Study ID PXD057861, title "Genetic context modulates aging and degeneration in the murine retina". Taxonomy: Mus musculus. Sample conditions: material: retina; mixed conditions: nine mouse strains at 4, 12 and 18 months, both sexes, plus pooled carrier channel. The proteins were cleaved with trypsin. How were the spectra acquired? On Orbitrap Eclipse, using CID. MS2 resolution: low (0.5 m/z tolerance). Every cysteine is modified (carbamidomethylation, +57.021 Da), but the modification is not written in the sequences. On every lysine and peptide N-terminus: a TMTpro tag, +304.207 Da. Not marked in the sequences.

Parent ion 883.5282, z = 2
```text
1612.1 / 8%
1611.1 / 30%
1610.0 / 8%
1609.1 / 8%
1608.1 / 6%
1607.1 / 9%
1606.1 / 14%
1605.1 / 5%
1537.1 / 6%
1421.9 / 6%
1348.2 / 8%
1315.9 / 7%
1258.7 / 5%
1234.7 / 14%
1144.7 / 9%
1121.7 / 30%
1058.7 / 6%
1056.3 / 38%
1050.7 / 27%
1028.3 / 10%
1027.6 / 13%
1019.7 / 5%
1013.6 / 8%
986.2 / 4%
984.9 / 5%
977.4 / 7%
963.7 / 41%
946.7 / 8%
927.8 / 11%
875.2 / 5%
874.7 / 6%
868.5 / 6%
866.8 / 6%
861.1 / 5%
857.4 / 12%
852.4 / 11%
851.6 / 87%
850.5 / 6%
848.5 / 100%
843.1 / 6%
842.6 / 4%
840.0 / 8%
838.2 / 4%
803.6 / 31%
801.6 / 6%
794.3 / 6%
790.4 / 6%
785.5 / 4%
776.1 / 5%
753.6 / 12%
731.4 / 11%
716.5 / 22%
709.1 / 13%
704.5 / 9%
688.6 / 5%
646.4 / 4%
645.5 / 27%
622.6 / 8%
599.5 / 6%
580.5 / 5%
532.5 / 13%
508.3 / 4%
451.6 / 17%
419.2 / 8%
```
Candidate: NILASPIMNGK [near certain]
Formula: C66[13C]14H138N16[15N]4O21S | Mass error: +0.1 ppm | Intensity explained: 37% | Bonds covered: 9 of 10 | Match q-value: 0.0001 | Measured neutral mass: 1765.042 Da
Interpreted peaks: 451.6 is y1; 508.3 is y2; 622.6 is y3; 753.6 is y4; 963.7 is y6; 1050.7 is y7; 1121.7 is y8; 1234.7 is y9; 419.2 is b1; 532.5 is b2; 645.5 is b3; 716.5 is b4; 803.6 is b5; 1013.6 is b7; 1144.7 is b8; 1258.7 is b9; 1315.9 is b10; 946.7 is y6-NH3; 785.5 is b5-H2O; 688.6 is a4; 874.7 is precursor-H2O++; 646.4 is b3 isotope